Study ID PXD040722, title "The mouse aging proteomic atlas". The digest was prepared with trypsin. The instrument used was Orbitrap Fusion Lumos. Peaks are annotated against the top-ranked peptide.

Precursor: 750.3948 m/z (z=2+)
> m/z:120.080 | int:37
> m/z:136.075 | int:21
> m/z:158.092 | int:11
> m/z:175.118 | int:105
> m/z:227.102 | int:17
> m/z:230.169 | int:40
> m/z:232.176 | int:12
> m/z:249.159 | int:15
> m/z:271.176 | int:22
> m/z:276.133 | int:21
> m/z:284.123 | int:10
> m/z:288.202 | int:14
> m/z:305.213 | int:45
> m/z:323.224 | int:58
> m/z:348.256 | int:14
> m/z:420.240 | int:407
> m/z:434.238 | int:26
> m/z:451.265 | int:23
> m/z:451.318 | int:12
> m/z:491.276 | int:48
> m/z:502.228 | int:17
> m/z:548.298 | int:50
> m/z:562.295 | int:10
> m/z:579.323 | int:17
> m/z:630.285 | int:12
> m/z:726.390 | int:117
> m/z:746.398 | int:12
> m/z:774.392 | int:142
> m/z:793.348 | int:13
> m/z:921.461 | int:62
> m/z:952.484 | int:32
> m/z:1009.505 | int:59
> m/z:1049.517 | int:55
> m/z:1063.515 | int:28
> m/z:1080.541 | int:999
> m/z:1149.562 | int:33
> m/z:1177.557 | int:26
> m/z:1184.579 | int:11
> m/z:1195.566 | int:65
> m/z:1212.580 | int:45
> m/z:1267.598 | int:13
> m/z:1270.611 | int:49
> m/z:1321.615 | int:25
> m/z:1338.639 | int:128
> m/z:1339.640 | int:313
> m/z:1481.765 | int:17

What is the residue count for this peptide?
Length: 10 residues.

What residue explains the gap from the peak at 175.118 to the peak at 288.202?
The spacing comes out at 113.084. That corresponds to leucine or isoleucine (L/I), residue mass 113.084.

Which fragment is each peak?
y1 +R at 175.12 | y2 +I at 288.20 | y3 +Y at 451.27 | y4 +Q at 579.32 | y5 +F at 726.39 | y7 +PE at 952.48 | y8 +G at 1009.51 | y9 +A at 1080.54 | b1 +[TMTpro]-N[Deamidated] at 420.24 | b2 +A at 491.28 | b3 +G at 548.30 | b5 +PE at 774.39 | b6 +F at 921.46 | b7 +Q at 1049.52 | b8 +Y at 1212.58 | y1-NH3 at 158.09 | y2-NH3 at 271.18 | y3-NH3 at 434.24 | y4-NH3 at 562.30 | y9-NH3 at 1063.52 | a5 at 746.40 | a8 at 1184.58 | PE internal at 227.10 | FQ internal at 276.13 | GPE internal at 284.12 | PEFQ internal at 502.23 | imm(F) at 120.08 | imm(Y) at 136.08 | cleaved tag at 305.21

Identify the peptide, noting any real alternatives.
[TMTpro]-N[Deamidated]AGPEFQYIR
Certainty: high, 99%
Competing matches: -